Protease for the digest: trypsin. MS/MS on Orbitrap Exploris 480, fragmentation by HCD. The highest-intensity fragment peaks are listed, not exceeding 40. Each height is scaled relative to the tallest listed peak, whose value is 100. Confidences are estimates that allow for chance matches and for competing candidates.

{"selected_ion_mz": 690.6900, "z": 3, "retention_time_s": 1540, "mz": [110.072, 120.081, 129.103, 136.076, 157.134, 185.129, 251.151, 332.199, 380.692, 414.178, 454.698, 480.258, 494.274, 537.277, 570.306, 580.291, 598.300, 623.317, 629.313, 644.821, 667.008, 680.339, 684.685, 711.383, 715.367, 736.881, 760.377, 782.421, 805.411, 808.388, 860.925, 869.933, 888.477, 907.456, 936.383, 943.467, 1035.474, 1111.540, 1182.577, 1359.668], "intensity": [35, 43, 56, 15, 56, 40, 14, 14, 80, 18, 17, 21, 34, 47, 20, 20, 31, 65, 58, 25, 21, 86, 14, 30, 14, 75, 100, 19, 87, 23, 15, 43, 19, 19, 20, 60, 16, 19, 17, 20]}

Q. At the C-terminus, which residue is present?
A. Arginine (R)

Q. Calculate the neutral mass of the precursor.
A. 2069.048 Da, i.e. (m/z − 1.00728) × 3.

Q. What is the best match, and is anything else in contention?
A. ALFEHLAAEEAKHEATFR
Match confidence: almost certain, 99%

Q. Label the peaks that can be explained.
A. 110.072 Imm-H; 120.081 Imm-F; 157.134 a2; 185.129 b2; 251.151 int(HL); 332.199 b3; 380.692 y6++; 414.178 int(FEH); 480.258 y8++; 494.274 y4; 570.306 a5; 580.291 b5-H2O; 598.300 b5; 623.317 y5; 629.313 y16+++; 644.821 y11++; 667.008 y17+++; 680.339 y12++; 684.685 prec-H2O+++; 711.383 b6; 715.367 b13-H2O++; 736.881 y13++; 760.377 y6; 782.421 b7; 805.411 y14++; 860.925 y15-H2O++; 869.933 y15++; 888.477 y7; 943.467 y16++; 1111.540 b10; 1182.577 b11; 1359.668 y12